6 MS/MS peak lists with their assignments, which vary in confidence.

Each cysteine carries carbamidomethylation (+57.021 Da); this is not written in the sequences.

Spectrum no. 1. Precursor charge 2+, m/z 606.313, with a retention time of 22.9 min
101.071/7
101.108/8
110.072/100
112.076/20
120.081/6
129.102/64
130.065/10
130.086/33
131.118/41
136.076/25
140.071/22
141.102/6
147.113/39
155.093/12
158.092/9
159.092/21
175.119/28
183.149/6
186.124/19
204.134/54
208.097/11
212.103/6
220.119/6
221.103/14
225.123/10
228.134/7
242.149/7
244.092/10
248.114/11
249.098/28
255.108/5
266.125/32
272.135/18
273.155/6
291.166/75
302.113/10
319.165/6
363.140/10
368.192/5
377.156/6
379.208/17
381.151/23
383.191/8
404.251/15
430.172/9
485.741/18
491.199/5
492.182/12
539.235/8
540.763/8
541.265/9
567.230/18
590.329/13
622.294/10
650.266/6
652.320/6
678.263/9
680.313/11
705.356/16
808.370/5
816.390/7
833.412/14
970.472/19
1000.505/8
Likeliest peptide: IQHQDWLSGK
Conf.: firm
Not ruled out: none in contention
Order not shown by the fragments: I1-Q2
Fragment assignments: 110.072 -> Imm-H, 291.166 -> y3, 129.102 -> y1-H2O, 204.134 -> y2, 147.113 -> y1, 130.086 -> y1-NH3, 266.125 -> internal QH, 381.151 -> internal HQD, 159.092 -> Imm-W, 970.472 -> y8, 186.124 -> y2-H2O, 567.230 -> internal HQDW, 485.741 -> y8++, 379.208 -> b3, 705.356 -> y6, 404.251 -> y4, 833.412 -> y7, 590.329 -> y5, 244.092 -> internal QD, 225.123 -> b2-NH3, 302.113 -> internal DW, 622.294 -> b5, 430.172 -> internal QDW, 541.265 -> y9-H2O++ iso1, 540.763 -> y9-H2O++, 101.108 -> Imm-K, 816.390 -> y7-NH3, 101.071 -> Imm-Q, 242.149 -> b2, 273.155 -> y3-H2O, 808.370 -> b6

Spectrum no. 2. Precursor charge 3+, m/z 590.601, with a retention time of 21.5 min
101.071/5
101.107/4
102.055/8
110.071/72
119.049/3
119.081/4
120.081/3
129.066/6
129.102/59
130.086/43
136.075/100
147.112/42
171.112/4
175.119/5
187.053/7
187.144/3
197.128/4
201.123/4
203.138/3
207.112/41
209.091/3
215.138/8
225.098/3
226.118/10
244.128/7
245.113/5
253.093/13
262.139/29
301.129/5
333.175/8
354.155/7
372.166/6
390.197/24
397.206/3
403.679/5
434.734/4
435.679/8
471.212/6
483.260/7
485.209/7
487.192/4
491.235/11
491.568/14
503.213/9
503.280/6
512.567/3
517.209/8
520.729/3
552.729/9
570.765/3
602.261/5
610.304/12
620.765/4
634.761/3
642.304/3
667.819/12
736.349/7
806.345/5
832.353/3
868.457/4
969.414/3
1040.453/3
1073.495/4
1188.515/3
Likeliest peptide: AYHDM(+15.99)REANYIGADK
Conf.: firm
Not ruled out: none in contention
Order not shown by the fragments: A1-Y2, M5-N9
Fragment assignments: 136.075 -> Imm-Y, 110.071 -> Imm-H, 129.102 -> y1-H2O, 130.086 -> y1-NH3, 147.112 -> y1, 207.112 -> a2, 262.139 -> y2, 390.197 -> y4, 253.093 -> internal HD, 610.304 -> y11-CH4SO++, 552.729 -> b9++, 333.175 -> y3, 102.055 -> Imm-E, 354.155 -> b3-H2O, 244.128 -> y2-H2O, 503.280 -> y5, 129.066 -> internal GA, 372.166 -> b3, 301.129 -> internal YH, 245.113 -> y2-NH3, 101.071 -> internal GA-CO, 487.192 -> b4, 171.112 -> internal IG, 101.107 -> Imm-K, 1040.453 -> b9-CH4SO, 512.567 -> y13+++, 225.098 -> internal HD-CO, 642.304 -> y11++

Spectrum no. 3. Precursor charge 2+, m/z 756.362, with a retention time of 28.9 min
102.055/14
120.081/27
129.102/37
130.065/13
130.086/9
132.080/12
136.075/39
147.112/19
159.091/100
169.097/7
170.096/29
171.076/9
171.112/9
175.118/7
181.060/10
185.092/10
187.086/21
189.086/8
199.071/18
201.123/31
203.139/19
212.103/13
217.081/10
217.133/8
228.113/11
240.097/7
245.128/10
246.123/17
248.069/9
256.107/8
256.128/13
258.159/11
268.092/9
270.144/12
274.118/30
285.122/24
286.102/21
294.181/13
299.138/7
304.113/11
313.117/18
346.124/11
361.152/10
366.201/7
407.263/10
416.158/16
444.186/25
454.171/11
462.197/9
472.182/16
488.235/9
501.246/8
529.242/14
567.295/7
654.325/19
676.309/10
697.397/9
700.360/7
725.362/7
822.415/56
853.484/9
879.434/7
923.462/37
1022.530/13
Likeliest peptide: ESSWVTPASCLFK
Conf.: firm
Not ruled out: none in contention
Order not shown by the fragments: E1-S2
Fragment assignments: 159.091 -> Imm-W, 822.415 -> y7, 923.462 -> y8, 129.102 -> y1-H2O, 201.123 -> internal VT, 274.118 -> internal SW, 120.081 -> Imm-F, 286.102 -> b3-H2O, 147.112 -> y1, 654.325 -> y5, 199.071 -> b2-H2O, 246.123 -> internal SW-CO, 472.182 -> b4-H2O, 416.158 -> internal PASC, 102.055 -> a1, 529.242 -> internal PASCL, 294.181 -> y2, 1022.530 -> y9, 256.128 -> internal PAS, 270.144 -> internal TPA, 304.113 -> b3, 407.263 -> y3, 217.081 -> b2, 361.152 -> internal SSW, 676.309 -> internal PASCLF, 130.086 -> y1-NH3, 248.069 -> internal SC, 189.086 -> a2, 256.107 -> internal SW-H2O, 567.295 -> y4, 169.097 -> internal PA, 725.362 -> y6

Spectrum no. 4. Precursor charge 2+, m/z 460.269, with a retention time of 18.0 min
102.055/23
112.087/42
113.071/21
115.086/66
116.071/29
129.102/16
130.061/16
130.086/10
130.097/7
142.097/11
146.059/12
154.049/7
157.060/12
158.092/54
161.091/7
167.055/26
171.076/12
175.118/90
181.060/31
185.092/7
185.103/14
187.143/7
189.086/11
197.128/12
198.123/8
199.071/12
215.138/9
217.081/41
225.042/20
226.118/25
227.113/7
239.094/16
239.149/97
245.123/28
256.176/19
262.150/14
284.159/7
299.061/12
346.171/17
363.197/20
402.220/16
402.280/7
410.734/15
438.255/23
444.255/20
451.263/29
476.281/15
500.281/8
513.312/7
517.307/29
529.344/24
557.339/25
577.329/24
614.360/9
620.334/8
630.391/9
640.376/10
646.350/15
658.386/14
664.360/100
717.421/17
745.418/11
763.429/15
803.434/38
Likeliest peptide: VRSTITSR
Conf.: firm
Not ruled out: none in contention
Order not shown by the fragments: none
Fragment assignments: 664.360 -> y6, 239.149 -> b2-NH3, 175.118 -> y1, 158.092 -> y1-NH3, 112.087 -> Imm-R-NH3, 803.434 -> y7-NH3, 451.263 -> prec-H2O++, 245.123 -> y2-NH3, 557.339 -> b5, 529.344 -> a5, 577.329 -> y5, 363.197 -> y3, 444.255 -> b4, 256.176 -> b2, 346.171 -> y3-NH3, 717.421 -> a7, 402.220 -> y7-NH3++, 410.734 -> y7++, 646.350 -> y6-H2O, 476.281 -> y4, 262.150 -> y2, 658.386 -> b6, 171.076 -> internal ST-H2O, 197.128 -> internal TI-H2O, 745.418 -> b7, 189.086 -> internal ST, 640.376 -> b6-H2O, 215.138 -> internal TI, 630.391 -> a6, 187.143 -> internal TI-CO, 161.091 -> internal ST-CO

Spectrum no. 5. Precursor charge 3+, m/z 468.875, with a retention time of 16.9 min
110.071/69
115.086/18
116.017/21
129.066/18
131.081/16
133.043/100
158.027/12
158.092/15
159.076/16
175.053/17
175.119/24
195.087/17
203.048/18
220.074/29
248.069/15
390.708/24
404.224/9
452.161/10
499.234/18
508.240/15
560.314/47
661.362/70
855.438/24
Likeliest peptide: CSAACGHTGVQTR
Conf.: firm
Not ruled out: none in contention
Order not shown by the fragments: C1-S2, G6-H7, G9-V10, Q11-T12
Fragment assignments: 133.043 -> a1, 661.362 -> y6, 110.071 -> Imm-H, 560.314 -> y5, 220.074 -> a2, 390.708 -> y7-H2O++, 175.119 -> y1, 855.438 -> y8, 499.234 -> y9-H2O++, 195.087 -> internal GH, 159.076 -> internal SA, 131.081 -> internal SA-CO, 248.069 -> b2, 508.240 -> y9++, 158.092 -> y1-NH3, 404.224 -> y3

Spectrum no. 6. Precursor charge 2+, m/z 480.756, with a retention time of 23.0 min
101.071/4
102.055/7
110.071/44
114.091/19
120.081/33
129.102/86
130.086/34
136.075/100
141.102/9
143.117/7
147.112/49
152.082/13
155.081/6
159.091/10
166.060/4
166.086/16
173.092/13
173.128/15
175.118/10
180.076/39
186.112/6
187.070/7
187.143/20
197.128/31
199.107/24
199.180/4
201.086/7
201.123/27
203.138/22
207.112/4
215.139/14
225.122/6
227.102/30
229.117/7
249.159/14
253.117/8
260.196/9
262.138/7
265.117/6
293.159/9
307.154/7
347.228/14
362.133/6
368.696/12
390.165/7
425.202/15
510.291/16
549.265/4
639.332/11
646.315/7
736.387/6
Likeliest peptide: no peptide assigned

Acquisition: The sample analysed here came from Equus caballus. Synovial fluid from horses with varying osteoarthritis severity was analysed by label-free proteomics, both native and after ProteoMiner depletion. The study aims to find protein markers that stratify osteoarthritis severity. Digestion protease: trypsin. The spectra were recorded on Q Exactive.